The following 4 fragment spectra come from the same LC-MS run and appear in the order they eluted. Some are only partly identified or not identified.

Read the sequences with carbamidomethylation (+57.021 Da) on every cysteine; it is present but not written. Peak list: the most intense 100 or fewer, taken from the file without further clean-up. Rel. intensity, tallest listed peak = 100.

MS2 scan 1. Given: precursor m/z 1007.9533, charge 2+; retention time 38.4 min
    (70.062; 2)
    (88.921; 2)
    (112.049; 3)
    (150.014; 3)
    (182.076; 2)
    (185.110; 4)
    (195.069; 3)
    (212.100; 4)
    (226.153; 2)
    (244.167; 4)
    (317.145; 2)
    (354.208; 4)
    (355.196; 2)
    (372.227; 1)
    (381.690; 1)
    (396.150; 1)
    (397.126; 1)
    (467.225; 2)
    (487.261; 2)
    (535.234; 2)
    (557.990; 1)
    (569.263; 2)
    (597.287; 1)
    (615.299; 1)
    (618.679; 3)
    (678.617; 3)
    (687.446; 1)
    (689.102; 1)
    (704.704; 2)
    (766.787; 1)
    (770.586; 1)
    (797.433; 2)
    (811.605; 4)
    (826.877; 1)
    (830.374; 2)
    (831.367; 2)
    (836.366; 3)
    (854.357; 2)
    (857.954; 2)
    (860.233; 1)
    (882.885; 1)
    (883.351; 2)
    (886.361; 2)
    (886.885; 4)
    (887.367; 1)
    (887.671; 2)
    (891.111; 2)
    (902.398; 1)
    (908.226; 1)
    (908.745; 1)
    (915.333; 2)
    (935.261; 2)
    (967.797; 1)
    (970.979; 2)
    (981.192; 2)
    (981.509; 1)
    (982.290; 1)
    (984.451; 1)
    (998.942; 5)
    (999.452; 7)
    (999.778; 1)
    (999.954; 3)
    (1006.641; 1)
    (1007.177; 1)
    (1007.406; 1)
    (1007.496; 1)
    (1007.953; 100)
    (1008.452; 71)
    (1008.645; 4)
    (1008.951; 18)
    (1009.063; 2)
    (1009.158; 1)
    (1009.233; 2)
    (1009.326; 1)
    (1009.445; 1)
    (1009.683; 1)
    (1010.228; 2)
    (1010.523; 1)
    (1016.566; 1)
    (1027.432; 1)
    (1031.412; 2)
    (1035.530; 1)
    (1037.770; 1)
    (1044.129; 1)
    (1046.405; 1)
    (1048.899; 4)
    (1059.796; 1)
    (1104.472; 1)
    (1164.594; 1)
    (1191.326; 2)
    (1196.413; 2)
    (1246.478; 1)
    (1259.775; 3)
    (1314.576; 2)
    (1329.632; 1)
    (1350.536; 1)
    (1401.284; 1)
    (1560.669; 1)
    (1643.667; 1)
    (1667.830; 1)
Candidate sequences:
  NPDSLSSQEAVSYQDQPK with a sodium ion in place of a proton (+21.982 Da) (unlocalised), 0.40
Fragment assignments:
244.167 y2+ +PK
372.227 y3+ +Q
487.261 y4+ +D
615.299 y5+ +Q
1035.530 y9+
1314.576 y11+ +QE[Cation:Na]
902.398 y16++
212.100 b2+ +NP
1643.667 b15+
226.153 y2-H2O+
354.208 y3-H2O+
355.196 y3-NH3+
597.287 y5-H2O+
836.366 y15-NH3++
396.150 b4-H2O+
397.126 b4-NH3+
998.942 parent-H2O++
999.452 parent-NH3++
70.062 immonium P
999.954 parent-NH3++ 13C

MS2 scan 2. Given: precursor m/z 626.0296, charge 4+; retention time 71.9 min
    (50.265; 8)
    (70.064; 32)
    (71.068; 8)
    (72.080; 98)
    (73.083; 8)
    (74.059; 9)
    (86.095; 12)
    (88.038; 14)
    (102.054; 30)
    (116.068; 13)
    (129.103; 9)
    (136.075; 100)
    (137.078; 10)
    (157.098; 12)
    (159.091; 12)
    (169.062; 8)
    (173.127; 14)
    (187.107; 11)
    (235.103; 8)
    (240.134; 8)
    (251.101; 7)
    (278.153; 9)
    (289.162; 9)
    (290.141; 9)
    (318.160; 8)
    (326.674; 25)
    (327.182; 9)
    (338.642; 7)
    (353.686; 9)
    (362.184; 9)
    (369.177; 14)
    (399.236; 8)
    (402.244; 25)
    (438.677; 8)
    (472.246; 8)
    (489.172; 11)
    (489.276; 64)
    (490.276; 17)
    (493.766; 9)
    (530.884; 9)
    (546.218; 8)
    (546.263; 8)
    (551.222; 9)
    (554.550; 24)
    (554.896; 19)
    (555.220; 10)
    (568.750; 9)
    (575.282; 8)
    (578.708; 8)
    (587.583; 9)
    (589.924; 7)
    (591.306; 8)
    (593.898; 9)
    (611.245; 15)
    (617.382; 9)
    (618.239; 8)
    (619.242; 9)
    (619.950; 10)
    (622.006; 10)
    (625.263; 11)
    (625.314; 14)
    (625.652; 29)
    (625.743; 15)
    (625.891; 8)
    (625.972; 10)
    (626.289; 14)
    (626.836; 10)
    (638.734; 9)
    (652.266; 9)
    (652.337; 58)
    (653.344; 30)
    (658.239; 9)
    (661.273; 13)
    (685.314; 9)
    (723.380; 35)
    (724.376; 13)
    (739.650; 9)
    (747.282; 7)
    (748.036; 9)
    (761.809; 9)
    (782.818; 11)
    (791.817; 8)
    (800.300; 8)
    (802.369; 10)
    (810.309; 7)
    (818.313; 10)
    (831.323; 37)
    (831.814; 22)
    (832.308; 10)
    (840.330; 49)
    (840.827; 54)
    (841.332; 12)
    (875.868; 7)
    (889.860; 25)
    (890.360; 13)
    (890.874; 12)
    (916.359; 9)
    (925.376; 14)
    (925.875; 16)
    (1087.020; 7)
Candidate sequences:
  EGVTFHNGDELTPEDVAYSINR and a calcium ion in place of two protons (+37.947 Da), position not fixed by the fragments, 0.40
Fragment assignments:
289.162 y2+ +NR
402.244 y3+ +I
489.276 y4+ +S
652.337 y5+ +Y
326.674 y5++
723.380 y6+ +A
619.242 b11++
782.818 b14++ +TPE
840.330 b15++ +D
889.860 b16++ +V
925.376 b17++ +A
472.246 y4-NH3+
318.160 y5-NH3++
353.686 y6-NH3++
802.369 y14-H2O++
489.172 b9-H2O++
831.323 b15-H2O++
831.814 b15-NH3++
916.359 b17-H2O++
129.103 internal GV-CO
157.098 internal GV
251.101 internal YS
70.064 immonium P
72.080 immonium V
74.059 immonium T
86.095 immonium L/I
88.038 immonium D
102.054 immonium E
136.075 immonium Y
73.083 immonium V 13C
137.078 immonium Y 13C
490.276 y4+ 13C
653.344 y5+ 13C
840.827 b15++ 13C
841.332 b15++ 13C2
890.360 b16++ 13C
925.875 b17++ 13C

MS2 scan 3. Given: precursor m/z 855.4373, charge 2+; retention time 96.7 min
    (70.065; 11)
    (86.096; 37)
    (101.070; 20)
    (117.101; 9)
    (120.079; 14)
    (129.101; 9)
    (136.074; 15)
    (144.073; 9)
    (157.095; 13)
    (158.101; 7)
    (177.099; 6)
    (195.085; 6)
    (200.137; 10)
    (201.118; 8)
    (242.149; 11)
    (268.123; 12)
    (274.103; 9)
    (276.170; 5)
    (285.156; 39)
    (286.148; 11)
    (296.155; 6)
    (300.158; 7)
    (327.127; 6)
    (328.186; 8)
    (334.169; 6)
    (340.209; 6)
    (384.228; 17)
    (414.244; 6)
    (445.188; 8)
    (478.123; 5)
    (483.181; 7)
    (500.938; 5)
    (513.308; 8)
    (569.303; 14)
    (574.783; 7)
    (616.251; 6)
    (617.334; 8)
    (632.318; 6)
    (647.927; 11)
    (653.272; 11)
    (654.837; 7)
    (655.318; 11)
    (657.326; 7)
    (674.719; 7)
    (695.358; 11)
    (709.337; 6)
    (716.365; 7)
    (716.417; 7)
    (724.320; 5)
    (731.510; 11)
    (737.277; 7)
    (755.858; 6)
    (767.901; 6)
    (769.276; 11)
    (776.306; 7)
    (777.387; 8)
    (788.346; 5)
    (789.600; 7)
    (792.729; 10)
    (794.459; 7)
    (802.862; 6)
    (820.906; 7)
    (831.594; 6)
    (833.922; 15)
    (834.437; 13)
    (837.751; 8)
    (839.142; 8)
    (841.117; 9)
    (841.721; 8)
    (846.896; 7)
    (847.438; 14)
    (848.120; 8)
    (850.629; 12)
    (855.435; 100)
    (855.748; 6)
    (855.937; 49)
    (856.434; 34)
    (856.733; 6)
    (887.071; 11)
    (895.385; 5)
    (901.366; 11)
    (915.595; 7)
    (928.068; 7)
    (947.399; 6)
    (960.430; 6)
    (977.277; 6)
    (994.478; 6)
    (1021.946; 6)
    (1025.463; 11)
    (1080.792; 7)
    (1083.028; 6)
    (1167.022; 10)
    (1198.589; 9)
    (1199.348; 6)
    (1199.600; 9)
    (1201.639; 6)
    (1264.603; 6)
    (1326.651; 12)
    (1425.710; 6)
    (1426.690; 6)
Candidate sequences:
  [Carbamyl]-LQVQGFYDVLGHYK, 0.90
Modified residues: carbamylation on the N-terminus | Formula: C80H116N20O22 | Matched intensity: 43% | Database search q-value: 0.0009 | From protein: HEAT repeat domain-containing protein (HFX_1018, I3R3C6) | Order taken from the database: Y7-D8, L10-K14
Fragment assignments:
617.334 y5+
716.417 y6+ +V
1198.589 y10+
1326.651 y11+ +Q
1425.710 y12+ +V
777.387 y13++ +Q
157.095 b1+ +[Carbamyl]-L
285.156 b2+ +Q
384.228 b3+ +V
569.303 b5+ +QG
716.365 b6+ +F
994.478 b8+ +YD
655.318 y11-NH3++
129.101 a1+
855.435 parent++
328.186 internal DVL
86.096 immonium L/I
101.070 immonium Q
120.079 immonium F
136.074 immonium Y
855.937 parent++ 13C
856.434 parent++ 13C2
1199.600 y10+ 13C

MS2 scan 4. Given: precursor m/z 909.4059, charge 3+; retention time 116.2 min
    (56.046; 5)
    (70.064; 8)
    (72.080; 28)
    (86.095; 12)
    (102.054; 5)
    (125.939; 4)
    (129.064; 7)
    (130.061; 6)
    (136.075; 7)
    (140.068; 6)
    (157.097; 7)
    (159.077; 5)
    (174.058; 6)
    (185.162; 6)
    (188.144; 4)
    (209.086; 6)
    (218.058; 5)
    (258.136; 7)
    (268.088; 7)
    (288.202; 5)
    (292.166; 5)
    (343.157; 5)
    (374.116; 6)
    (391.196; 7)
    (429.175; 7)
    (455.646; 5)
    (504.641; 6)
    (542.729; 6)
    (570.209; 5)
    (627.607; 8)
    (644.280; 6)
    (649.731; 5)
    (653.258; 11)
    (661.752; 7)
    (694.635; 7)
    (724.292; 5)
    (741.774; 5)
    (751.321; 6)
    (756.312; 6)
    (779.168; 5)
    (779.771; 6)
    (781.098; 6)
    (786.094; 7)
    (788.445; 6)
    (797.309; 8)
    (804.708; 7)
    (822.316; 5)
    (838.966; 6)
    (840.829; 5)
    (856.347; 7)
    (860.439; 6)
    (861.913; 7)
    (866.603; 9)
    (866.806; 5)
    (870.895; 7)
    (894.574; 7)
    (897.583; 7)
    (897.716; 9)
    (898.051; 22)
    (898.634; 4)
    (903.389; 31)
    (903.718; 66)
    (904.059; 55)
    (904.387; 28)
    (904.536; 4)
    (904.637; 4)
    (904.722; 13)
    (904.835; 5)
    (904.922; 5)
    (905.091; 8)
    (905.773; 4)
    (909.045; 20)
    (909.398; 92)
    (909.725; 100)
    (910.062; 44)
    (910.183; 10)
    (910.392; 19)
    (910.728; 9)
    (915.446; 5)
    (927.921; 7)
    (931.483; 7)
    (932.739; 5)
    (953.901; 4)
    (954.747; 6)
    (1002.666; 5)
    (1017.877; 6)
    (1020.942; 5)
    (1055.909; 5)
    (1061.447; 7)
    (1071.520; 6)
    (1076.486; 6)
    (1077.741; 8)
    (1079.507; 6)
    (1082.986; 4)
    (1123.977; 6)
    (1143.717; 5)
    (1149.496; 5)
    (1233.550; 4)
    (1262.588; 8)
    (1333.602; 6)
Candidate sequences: no confident match

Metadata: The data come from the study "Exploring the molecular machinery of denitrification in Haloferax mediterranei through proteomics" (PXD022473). Organism(s): Haloferax mediterranei ATCC 33500. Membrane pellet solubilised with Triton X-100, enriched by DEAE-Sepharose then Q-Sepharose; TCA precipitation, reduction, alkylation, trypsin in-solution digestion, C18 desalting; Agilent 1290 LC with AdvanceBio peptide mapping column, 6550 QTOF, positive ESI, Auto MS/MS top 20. The sample: strain: R-4 (ATCC 33500); material: membrane fraction (detergent micelles); genotype: wild type; treatment: anaerobic with 50 mM nitrate (denitrifying); time: 6 days anaerobic incubation; medium: 20% salt water with 0.5% yeast extract; extract: Triton X-100 solubilised membrane proteins; method: reversed-phase peptide LC, positive ESI QTOF, Auto MS/MS. Digestion was done with trypsin. The experiment used CID for fragmentation.